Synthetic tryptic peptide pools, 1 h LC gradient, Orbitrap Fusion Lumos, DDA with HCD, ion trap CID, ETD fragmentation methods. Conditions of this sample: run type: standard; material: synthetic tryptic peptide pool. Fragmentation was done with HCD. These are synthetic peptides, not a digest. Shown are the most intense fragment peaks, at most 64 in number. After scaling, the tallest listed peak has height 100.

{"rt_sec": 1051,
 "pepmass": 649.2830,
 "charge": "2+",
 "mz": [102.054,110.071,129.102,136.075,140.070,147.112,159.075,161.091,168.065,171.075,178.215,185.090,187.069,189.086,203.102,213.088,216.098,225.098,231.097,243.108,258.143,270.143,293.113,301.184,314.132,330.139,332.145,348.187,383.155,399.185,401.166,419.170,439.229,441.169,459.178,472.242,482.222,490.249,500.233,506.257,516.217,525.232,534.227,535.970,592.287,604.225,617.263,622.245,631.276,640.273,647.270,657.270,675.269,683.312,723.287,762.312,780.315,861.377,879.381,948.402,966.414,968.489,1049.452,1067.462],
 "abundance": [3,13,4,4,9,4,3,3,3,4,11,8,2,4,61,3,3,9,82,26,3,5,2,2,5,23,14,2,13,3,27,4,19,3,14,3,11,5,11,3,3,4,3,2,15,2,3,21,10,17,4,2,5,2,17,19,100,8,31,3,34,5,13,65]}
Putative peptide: TETSVGTYESHS 0.99
Modifications: none
Formula: C53H80N14O24
Calculated monoisotopic mass: 1296.5470 Da
Precursor mass error: +3.4 ppm
Intensity explained: 77%
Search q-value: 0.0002
Termini: one end was not made by the enzyme
Stretches of unproven order: T1-E2, H11-S12
Identified fragments:
mz,ion
243.108,y2
330.139,y3
459.178,y4
622.245,y5
723.287,y6
780.315,y7
879.381,y8
966.414,y9
1067.462,y10
231.097,b2
332.145,b3
419.170,b4
225.098,y2-H2O
441.169,y4-H2O
861.377,y8-H2O
948.402,y9-H2O
1049.452,y10-H2O
525.232,y10-H2O++
213.088,b2-H2O
314.132,b3-H2O
401.166,b4-H2O
500.233,b5-H2O
203.102,a2
640.273,parent-H2O++
159.075,int GT
161.091,int TS-CO
171.075,int TS-H2O
189.086,int TS
258.143,int VGT
293.113,int YE
102.054,imm. E
110.071,imm. H
136.075,imm. Y